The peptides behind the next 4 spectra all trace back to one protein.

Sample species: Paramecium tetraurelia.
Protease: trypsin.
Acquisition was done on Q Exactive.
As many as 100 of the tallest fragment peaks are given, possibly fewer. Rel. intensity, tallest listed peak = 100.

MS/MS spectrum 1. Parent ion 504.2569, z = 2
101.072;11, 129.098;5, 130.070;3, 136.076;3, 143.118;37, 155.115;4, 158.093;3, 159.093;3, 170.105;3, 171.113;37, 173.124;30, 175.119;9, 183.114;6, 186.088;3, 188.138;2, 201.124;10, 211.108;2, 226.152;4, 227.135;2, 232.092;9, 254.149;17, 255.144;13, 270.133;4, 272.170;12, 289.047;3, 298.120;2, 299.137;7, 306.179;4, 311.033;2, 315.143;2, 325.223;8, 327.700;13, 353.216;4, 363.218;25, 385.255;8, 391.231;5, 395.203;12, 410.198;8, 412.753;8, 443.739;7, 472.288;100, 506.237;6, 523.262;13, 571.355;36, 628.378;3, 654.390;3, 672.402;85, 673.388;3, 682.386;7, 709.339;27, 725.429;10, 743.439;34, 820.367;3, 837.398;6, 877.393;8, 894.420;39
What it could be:
* IGQWQGYR (confidence 99%)
Marked peaks:
101.072: imm Q
136.076: imm Y
143.118: a2+
158.093: y1-NH3+
159.093: imm W
171.113: b2+
175.119: y1+
395.203: y3+
506.237: y4-NH3+
523.262: y4+
709.339: y5+
820.367: y6-NH3+
837.398: y6+
877.393: y7-NH3+
894.420: y7+

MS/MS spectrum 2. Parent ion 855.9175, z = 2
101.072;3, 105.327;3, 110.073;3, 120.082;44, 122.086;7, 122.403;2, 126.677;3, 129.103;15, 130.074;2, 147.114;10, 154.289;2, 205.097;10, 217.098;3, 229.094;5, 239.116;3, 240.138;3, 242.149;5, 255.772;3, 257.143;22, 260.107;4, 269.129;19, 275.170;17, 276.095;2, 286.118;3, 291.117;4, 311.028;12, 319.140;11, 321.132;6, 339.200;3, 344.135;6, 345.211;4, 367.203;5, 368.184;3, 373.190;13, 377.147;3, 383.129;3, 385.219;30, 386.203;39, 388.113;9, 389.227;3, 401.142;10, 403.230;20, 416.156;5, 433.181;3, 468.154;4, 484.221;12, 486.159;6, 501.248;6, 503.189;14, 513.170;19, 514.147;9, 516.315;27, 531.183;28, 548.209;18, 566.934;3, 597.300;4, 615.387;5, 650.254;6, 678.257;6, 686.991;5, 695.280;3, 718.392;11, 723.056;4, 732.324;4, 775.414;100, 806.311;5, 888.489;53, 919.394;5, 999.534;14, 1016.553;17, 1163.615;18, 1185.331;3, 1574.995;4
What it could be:
* FGNNDFQIGCVIQQK (confidence 99%)
Marked peaks:
101.072: imm Q
120.082: imm F
129.103: y1-H2O+
147.114: y1+
205.097: b2+
229.094: internal NN
242.149: internal QI
260.107: internal GCV
275.170: y2+
319.140: b3+
373.190: internal IGCV
377.147: internal NDF
385.219: y3-H2O+
386.203: y3-NH3+
401.142: internal GNND
403.230: y3+
416.156: b4-NH3+
433.181: b4+
516.315: y4+
531.183: b5-NH3+
548.209: b5+
615.387: y5+
678.257: b6-NH3+
695.280: b6+
718.392: y6+
775.414: y7+
806.311: b7-NH3+
888.489: y8+
919.394: b8-NH3+
999.534: y9-NH3+
1016.553: y9+
1163.615: y10+

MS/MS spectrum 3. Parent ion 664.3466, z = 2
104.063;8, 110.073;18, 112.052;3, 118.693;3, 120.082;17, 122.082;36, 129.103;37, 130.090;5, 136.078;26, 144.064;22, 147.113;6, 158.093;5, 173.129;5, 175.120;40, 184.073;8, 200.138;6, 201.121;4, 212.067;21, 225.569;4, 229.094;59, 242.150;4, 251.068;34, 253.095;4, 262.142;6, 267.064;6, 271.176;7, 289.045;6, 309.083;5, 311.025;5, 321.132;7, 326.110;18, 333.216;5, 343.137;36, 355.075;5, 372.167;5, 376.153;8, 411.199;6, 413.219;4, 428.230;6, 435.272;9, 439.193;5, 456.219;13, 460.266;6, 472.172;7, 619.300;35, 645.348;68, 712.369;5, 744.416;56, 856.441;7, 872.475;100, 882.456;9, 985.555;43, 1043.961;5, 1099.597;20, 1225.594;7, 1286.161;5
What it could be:
* NNNIQVGQWVR (confidence 99%)
Marked peaks:
158.093: y1-NH3+
175.120: y1+
212.067: b2-NH3+
229.094: b2+
242.150: internal IQ
326.110: b3-NH3+
343.137: b3+
372.167: internal GQW
428.230: y7-NH3++
439.193: b4-NH3+
456.219: b4+
460.266: y3+
645.348: y5+
744.416: y6+
872.475: y7+
985.555: y8+
1099.597: y9+

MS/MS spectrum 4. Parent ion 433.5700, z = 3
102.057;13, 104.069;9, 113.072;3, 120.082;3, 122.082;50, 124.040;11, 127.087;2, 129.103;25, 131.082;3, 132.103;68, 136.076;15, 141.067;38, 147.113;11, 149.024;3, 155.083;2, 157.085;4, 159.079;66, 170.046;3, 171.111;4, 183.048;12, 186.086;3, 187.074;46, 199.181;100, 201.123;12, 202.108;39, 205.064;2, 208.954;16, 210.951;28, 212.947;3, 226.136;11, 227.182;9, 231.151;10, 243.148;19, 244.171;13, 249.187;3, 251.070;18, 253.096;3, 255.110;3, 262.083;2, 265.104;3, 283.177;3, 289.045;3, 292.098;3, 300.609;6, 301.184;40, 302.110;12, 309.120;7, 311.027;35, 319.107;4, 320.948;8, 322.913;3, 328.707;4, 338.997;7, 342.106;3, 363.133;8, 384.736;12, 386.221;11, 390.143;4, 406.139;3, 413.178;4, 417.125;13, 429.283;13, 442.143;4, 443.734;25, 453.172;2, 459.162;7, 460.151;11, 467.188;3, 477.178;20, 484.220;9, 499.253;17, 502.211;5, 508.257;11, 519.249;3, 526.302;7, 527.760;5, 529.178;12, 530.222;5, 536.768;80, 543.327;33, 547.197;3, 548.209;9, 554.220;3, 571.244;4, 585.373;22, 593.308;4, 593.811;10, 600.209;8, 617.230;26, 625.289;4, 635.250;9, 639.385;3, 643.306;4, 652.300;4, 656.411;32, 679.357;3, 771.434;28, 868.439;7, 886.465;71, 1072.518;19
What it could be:
* LIGEDDINKGPK (confidence 99%)
Marked peaks:
102.057: imm E
129.103: y1-H2O+
147.113: y1+
199.181: a2+
283.177: y3-H2O+
301.184: y3+
328.707: y6++
386.221: y7++
417.125: internal GEDD
429.283: y4+
443.734: y8++
499.253: y9-H2O++
508.257: y9++
526.302: y5-NH3+
527.760: y10-H2O++
536.768: y10++
543.327: y5+
593.308: y11++
625.289: b6-H2O+
639.385: y6-NH3+
656.411: y6+
771.434: y7+
868.439: y8-H2O+
886.465: y8+
1072.518: y10+

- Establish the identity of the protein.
  KOW domain-containing protein (GSPATT00023145001, A0E3V5).

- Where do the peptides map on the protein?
  NNNIQVGQWVR (187-197), LIGEDDINKGPK (332-343), FGNNDFQIGCVIQQK (439-453), IGQWQGYR (565-572).

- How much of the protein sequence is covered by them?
  46 of 604 residues covered (8%).